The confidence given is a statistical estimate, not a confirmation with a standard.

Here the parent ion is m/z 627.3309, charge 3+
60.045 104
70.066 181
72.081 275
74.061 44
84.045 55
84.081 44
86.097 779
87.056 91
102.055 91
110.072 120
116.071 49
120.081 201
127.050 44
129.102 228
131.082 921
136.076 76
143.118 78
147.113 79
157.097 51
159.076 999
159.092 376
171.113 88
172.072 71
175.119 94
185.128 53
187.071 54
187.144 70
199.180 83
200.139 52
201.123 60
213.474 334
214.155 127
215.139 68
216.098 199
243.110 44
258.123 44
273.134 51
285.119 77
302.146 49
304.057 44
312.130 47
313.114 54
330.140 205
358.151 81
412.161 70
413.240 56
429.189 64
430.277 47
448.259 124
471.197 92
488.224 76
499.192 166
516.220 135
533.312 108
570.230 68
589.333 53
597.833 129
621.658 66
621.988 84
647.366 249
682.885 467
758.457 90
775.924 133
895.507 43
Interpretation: SAGNWAVEGIHGGTLLAAR [0.99]
Mods: none | Precursor error: +0.4 ppm | Explained intensity: 78% | From protein: Coatomer subunit beta' (CNAG_04074, J9VLV1) | Residues: 428-446 | Protein's organism: Cryptococcus neoformans
Ion assignments: 175.12 (y1); 430.28 (y4); 758.46 (y8); 895.51 (y9); 448.26 (y9++); 533.31 (y11++); 597.83 (y12++); 647.37 (y13++); 682.89 (y14++); 775.92 (y15++); 159.08 (b2); 216.10 (b3); 330.14 (b4); 516.22 (b5); 312.13 (b4-H2O); 313.11 (b4-NH3); 499.19 (b5-NH3); 570.23 (b6-NH3); 60.05 (a1); 131.08 (a2); 302.15 (a4); 488.22 (a5); 621.66 (parent-NH3+++); 143.12 (int(AV-CO)); 171.11 (int(AV)); 172.07 (int(GN)); 185.13 (int(LA)); 187.07 (int(EG)); 187.14 (int(TL-CO)); 215.14 (int(TL)); 243.11 (int(AGN)); 258.12 (int(WA)); 358.15 (int(GNW)); 429.19 (int(AGNW)); 72.08 (immonium V); 74.06 (immonium T); 84.05 (immonium E-H2O); 86.10 (immonium L/I); 87.06 (immonium N); 102.06 (immonium E); 110.07 (immonium H); 159.09 (immonium W); 621.99 (parent-NH3+++ iso1)

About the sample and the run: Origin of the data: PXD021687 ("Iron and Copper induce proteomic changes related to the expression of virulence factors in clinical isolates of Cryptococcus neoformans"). Derived from Cryptococcus neoformans VNI. The study asks how combined iron and copper exposure changes the cytoplasmic proteome of two clinical isolates of Cryptococcus neoformans var. grubii VNI with high and low pathogenicity. Each isolate was grown in minimal medium with or without 50 µM iron plus 500 µM copper, in four biological replicates, and the conditions were compared by label-free quantitative proteomics. The sample: strain: clinical isolate 2807 (VNI); material: cytoplasmic protein extract of yeast cells; medium: minimal medium. For digestion, trypsin was used. Spectrometer: Q Exactive HF.